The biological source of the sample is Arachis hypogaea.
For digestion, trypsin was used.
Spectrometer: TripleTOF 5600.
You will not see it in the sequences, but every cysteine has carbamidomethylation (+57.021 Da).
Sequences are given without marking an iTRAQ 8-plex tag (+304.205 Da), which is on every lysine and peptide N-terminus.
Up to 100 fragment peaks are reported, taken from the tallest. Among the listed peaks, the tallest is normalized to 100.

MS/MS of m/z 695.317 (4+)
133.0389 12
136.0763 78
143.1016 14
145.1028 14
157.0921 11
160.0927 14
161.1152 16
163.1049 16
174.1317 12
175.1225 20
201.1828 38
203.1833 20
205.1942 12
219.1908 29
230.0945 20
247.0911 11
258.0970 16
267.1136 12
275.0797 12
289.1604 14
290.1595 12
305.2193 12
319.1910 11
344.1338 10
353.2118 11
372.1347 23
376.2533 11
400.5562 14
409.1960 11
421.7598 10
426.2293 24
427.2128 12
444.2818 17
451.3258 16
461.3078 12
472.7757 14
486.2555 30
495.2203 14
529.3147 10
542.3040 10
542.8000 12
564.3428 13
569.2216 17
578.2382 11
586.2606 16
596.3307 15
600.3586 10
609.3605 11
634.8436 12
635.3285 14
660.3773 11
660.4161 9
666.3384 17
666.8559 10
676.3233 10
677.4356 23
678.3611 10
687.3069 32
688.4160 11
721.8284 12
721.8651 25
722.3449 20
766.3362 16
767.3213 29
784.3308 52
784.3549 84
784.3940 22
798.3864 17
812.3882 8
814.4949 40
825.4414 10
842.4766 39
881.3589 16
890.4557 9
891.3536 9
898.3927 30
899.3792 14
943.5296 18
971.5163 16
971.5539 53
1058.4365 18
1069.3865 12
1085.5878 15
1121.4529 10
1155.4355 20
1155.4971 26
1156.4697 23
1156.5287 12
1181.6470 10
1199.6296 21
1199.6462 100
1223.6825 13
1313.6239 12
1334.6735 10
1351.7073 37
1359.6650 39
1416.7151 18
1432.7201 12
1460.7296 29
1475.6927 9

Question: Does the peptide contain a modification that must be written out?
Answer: No reportable modification.

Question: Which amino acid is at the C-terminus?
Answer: The residue is arginine (R).

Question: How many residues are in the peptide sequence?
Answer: A total of 19 residues.

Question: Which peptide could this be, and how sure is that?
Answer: RPFHEIDCTYPCNPTCHNR, 0.99

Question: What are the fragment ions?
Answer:
ion	m/z
imm Y	136.0763
y2	289.1604
internal-PCN	372.1347
b7(3+)	400.5562
y3-NH3	409.1960
y3	426.2293
b1	461.3078
internal-HEID	495.2203
y4-NH3	569.2216
y9(2+)	578.2382
y4	586.2606
a3	677.4356
y5	687.3069
b3-NH3	688.4160
b9-H2O(2+)	721.8651
b9-NH3(2+)	722.3449
y6-H2O	766.3362
y6-NH3	767.3213
y6	784.3549
b10(2+)	812.3882
y7-NH3	881.3589
y7	898.3927
b5	971.5539
y8	1058.4365
y9	1155.4971
b7-H2O	1181.6470
b7	1199.6462
b8	1359.6650
b9	1460.7296

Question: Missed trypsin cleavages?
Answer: It has none.